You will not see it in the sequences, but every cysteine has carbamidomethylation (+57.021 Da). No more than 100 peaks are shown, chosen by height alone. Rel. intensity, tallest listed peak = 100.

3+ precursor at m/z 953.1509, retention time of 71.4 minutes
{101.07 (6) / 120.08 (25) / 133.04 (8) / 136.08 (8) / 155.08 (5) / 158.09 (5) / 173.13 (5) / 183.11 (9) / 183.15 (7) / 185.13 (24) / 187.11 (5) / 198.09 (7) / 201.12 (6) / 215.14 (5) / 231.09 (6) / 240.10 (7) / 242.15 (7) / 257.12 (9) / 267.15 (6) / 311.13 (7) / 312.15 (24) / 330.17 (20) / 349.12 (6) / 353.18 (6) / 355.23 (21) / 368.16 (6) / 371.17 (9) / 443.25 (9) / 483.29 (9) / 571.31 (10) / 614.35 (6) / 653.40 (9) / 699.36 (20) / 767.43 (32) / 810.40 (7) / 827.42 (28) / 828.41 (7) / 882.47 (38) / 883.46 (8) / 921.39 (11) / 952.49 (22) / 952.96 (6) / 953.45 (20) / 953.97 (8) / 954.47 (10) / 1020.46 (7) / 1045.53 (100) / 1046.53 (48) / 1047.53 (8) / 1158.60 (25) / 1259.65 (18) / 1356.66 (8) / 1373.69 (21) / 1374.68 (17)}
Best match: VTELQQQPLCTSVNTIYDNAVQGLR[Label:13C(6)15N(4)]
How sure: 99%
Alternatives: none close
Chemical formula: C115[13C]6H199N31[15N]4O42S | Calculated mass: 2856.4315 Da | Mass error: -0.2 ppm | Share of listed intensity explained: 77% | Cleavages seen: 16 of 24 | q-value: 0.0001 | From protein: Leucine-rich repeat-containing protein 59 (LRRC59, Q96AG4) | Position in protein: 268-292 | Measured neutral mass: 2856.431 Da | Residues the ladder does not order: V1-T2, P8-V13, A20-V21, G23-L24
Fragment ions:
Q immonium	101.07
C(cam) immonium	133.04
Y immonium	136.08
a2	173.13
b2-H2O	183.11
y1	185.13
int. SV	187.11
b2	201.12
int. TI	215.14
int. TE	231.09
y4++	242.15
int. QQ	257.12
b3-H2O	312.15
b3	330.17
int. CTS	349.12
y3	355.23
int. PLC	371.17
b4	443.25
y4	483.29
b5	571.31
y6	653.40
b6	699.36
y7	767.43
b7-NH3	810.40
b7	827.42
y8	882.47
y8 iso1	883.46
y9	1045.53
y9 iso1	1046.53
y9 iso2	1047.53
y10	1158.60
y11	1259.65
y12-NH3	1356.66
y12	1373.69
y12 iso1	1374.68

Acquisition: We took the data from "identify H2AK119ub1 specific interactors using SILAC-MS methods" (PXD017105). Organism(s): Homo sapiens. Experimental condition: strain: HEK293T; material: nuclear extract pull-down; extract: mononucleosome pull-down, in-gel digest; bait: H2AK119ub1 mononucleosome and unmodified H2A mononucleosome mixed. Protease used: trypsin. Recorded with HCD fragmentation (instrument: Q Exactive).